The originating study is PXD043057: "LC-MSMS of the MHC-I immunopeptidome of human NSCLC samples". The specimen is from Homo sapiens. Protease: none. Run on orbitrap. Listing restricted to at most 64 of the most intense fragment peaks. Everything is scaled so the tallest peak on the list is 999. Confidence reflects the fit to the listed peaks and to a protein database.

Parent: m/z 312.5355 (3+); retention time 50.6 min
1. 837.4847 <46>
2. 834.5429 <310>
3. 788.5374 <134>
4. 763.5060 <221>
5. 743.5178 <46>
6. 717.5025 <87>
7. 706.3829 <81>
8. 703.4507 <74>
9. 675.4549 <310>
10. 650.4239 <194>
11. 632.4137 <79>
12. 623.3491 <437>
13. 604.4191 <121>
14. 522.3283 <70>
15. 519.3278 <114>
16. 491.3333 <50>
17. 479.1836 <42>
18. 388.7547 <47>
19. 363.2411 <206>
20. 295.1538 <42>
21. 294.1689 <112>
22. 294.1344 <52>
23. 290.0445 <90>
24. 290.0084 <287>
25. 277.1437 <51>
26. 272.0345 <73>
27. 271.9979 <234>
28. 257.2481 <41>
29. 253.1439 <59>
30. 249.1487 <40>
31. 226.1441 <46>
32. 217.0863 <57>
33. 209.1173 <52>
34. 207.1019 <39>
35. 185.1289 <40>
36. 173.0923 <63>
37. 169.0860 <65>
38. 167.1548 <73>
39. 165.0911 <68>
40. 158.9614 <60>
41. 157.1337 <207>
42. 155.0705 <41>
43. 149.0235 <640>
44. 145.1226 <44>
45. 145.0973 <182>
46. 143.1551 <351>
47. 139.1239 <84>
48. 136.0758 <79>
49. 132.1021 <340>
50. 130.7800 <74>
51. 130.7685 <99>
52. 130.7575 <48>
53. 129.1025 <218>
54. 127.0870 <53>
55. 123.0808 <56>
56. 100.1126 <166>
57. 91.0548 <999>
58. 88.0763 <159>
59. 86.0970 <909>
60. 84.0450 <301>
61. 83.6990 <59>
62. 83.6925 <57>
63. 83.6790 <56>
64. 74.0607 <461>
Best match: TALKKYVL
Reliability: confident, 99%
Modifications: none; Precursor mass error: -0.5 ppm; Matched intensity: 29%; Bonds covered: 5 of 7; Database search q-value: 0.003; Protein match: Heterochromatin protein 1-binding protein 3 (HP1BP3, Q5SSJ5); Location: 362-369; Taxon: Homo sapiens; Order not fixed by the main ion series: K5-V7
Peak labels: 132.1021 -> y1; 522.3283 -> y4; 650.4239 -> y5; 763.5060 -> y6; 834.5429 -> y7; 173.0923 -> b2; 74.0607 -> a1; 145.0973 -> a2; 519.3278 -> KKYV internal; 86.0970 -> immonium L/I; 136.0758 -> immonium Y